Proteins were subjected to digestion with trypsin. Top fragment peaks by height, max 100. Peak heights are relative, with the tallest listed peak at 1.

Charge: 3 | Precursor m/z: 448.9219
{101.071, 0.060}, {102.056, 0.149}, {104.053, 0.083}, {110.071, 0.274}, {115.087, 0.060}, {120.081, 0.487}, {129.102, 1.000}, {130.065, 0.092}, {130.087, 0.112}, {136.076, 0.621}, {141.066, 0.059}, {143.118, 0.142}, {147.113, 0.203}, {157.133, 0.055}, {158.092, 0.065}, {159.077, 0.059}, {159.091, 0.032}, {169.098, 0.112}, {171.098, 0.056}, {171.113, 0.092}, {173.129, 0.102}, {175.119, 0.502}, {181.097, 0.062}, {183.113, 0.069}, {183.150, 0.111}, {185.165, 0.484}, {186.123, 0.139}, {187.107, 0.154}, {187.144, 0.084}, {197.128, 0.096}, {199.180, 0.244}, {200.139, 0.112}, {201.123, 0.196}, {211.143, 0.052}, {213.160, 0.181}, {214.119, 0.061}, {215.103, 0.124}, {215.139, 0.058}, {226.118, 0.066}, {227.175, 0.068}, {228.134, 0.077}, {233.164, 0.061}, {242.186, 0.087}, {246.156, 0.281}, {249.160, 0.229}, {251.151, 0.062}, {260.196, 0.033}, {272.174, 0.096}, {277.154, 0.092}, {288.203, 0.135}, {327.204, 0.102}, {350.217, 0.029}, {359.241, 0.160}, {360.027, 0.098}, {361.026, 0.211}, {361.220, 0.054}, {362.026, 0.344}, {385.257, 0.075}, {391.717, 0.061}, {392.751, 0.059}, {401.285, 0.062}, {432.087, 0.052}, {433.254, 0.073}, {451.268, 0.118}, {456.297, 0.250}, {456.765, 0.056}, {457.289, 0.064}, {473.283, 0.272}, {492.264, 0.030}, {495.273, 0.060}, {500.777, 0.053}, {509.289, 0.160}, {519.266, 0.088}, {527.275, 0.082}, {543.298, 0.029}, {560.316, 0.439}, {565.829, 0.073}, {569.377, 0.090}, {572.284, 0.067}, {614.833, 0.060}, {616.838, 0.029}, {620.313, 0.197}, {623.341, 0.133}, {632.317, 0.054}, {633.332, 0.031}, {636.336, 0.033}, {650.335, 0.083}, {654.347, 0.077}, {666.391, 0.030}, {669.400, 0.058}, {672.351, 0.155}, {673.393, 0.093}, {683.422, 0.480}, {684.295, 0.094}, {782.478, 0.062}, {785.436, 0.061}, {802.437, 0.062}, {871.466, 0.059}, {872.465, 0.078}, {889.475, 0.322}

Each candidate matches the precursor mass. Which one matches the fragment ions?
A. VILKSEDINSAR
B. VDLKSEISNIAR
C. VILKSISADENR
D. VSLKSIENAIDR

Answer: B
A count of matched b and y ions gives 6 for A, 15 for B, 3 for C and 3 for D.

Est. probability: 99%
Annotated peaks:
175.119: y1
246.156: y2
359.241: y3
473.283: y4
560.316: y5
673.393: y6
802.437: y7
889.475: y8
509.289: y9++
565.829: y10++
623.341: y11++
215.103: b2
672.351: b6
785.436: b7
872.465: b8
158.092: y1-NH3
871.466: y8-H2O
500.777: y9-NH3++
614.833: y11-NH3++
654.347: b6-H2O
187.107: a2
102.056: immonium E